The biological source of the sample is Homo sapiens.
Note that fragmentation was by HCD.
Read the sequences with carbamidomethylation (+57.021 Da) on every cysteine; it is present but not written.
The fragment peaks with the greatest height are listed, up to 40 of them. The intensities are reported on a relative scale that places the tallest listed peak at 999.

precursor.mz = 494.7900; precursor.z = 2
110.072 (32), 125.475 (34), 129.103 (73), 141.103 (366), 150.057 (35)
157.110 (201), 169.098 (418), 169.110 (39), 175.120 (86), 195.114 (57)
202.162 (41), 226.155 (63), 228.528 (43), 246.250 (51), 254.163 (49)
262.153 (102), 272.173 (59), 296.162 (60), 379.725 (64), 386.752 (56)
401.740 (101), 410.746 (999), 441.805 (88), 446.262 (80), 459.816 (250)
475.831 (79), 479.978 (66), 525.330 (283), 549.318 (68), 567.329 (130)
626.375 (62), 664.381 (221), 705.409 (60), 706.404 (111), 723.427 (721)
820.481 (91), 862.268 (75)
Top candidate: PAPPTPRPR
Certainty: high, 99%
Could also be: none found
Chemical formula: C44H73N15O11
Precursor mass error: +4.1 ppm
Backbone bonds with an ion: 7 of 8
Source protein: MICAL-like protein 1 (MICALL1, Q8N3F8)
Position in protein: 314-322
Protein's organism: Homo sapiens
Explained peaks: 141.10 is a2; 157.11 is y1-H2O; 169.10 is b2; 175.12 is y1; 195.11 is internal-PP; 254.16 is y2-H2O; 272.17 is y2; 296.16 is internal-PPT; 401.74 is y7-H2O²⁺; 410.75 is y7²⁺; 446.26 is y8²⁺; 525.33 is y4; 549.32 is internal-PPTPR; 626.38 is y5; 706.40 is y6-NH3; 723.43 is y6; 820.48 is y7